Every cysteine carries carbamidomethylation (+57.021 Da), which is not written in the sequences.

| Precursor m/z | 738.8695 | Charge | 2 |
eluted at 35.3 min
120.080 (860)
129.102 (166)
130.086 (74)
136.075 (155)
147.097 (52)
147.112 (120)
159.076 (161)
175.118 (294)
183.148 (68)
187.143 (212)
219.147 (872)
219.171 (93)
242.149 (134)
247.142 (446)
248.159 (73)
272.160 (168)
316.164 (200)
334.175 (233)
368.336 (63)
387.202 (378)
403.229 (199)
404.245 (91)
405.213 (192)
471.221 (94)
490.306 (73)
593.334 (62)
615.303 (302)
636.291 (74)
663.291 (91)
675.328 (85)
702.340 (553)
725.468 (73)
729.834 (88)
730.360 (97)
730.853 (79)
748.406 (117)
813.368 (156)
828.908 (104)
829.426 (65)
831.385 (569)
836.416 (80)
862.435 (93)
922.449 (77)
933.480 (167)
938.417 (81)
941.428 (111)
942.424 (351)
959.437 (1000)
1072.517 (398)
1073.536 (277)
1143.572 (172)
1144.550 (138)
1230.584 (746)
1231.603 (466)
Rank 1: FVSAIQESPDLDR
Probability: 0.99
Modified residues: none
Molecular formula: C64H101N17O23
Calculated mass: 1475.7256 Da
Mass error: -0.8 ppm
Matched intensity: 72%
Bonds covered: 9 of 12
Organism: Caenorhabditis elegans
Precursor neutral mass: 1475.724 Da
Residues whose order the peaks leave open: F1-V2, P9-D10, L11-D12
Ions assigned:
y8+	959.437
a2+	219.147
imm. F	120.080
y11+	1230.584
y7+	831.385
y6+	702.340
b2+	247.142
y9+	1072.517
b4-H2O+	387.202
y8-NH3+	942.424
y5+	615.303
y1+	175.118
b3+	334.175
b3-H2O+	316.164
y3+	403.229
b4+	405.213
y10+	1143.572
SAI internal	272.160
SA internal	159.076
y7-H2O+	813.368
IQ internal	242.149
y8-H2O+	941.428
p-NH3++	730.360
y8-H2O++	471.221
b8+	862.435

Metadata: This sample is of Caenorhabditis elegans origin. Proteins were cut into peptides with trypsin. Which instrument and fragmentation? Orbitrap Exploris 480 and HCD.